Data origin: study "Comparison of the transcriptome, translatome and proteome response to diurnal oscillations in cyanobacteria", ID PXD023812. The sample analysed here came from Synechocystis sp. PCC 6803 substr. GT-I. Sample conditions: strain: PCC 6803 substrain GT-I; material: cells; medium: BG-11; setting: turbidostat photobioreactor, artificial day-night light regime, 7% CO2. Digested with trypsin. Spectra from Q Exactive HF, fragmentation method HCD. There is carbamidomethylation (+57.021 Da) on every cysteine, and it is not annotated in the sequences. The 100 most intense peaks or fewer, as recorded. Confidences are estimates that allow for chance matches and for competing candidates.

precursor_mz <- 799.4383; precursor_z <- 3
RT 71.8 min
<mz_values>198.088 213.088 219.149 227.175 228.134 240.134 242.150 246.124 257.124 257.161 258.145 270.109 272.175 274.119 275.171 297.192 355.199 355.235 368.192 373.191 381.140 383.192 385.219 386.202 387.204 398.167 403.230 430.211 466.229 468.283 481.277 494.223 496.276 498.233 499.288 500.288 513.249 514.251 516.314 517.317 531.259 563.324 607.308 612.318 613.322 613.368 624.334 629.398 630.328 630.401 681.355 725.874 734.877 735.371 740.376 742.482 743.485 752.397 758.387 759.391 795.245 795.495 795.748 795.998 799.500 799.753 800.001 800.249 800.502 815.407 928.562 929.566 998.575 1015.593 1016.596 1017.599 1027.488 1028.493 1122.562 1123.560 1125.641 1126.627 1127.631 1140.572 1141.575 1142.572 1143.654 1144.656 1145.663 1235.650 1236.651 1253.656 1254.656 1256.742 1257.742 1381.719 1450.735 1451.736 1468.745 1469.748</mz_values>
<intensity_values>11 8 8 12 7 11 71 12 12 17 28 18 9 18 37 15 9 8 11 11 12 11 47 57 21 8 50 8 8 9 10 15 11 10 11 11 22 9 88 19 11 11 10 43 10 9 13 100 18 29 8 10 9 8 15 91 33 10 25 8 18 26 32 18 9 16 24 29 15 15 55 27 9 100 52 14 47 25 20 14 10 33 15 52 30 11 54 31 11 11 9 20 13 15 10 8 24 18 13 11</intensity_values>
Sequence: AGLMGTVQGPDLLQSWLLLQQK, probability 0.99
Molecular formula: C108H178N28O31S
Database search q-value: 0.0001
Assignments:
mz,ion
213.088,PD internal
227.175,LL internal
228.134,VQ internal
242.150,b3
246.124,SW-CO internal
257.124,QQ internal
257.161,y2-H2O
258.145,y2-NH3
270.109,GPD internal
274.119,SW internal
275.171,y2
355.235,LLQ internal
373.191,b4
383.192,GPDL internal
385.219,y3-H2O
386.202,y3-NH3
387.204,SWL internal
398.167,QGPD internal
403.230,y3
430.211,b5
499.288,y4-NH3
500.288,SWLL internal
513.249,b6-H2O
514.251,b6-H2O iso1
516.314,y4
517.317,y4 iso1
531.259,b6
563.324,y9-H2O++
612.318,b7-H2O
613.322,b7-H2O iso1
629.398,y5
630.328,b7
630.401,y5 iso1
740.376,b8-H2O
742.482,y6
743.485,y6 iso1
758.387,b8
759.391,b8 iso1
815.407,b9
928.562,y7
929.566,y7 iso1
998.575,y8-NH3
1015.593,y8
1016.596,y8 iso1
1017.599,y8 iso2
1027.488,b11
1028.493,b11 iso1
1122.562,b12-H2O
1123.560,b12-H2O iso1
1125.641,y9-H2O
1126.627,y9-NH3
1127.631,y9-NH3 iso1
1140.572,b12
1141.575,b12 iso1
1142.572,b12 iso2
1143.654,y9
1144.656,y9 iso1
1145.663,y9 iso2
1235.650,b13-H2O
1236.651,b13-H2O iso1
1253.656,b13
1254.656,b13 iso1
1256.742,y10
1257.742,y10 iso1
1381.719,b14
1450.735,b15-H2O
1451.736,b15-H2O iso1
1468.745,b15
1469.748,b15 iso1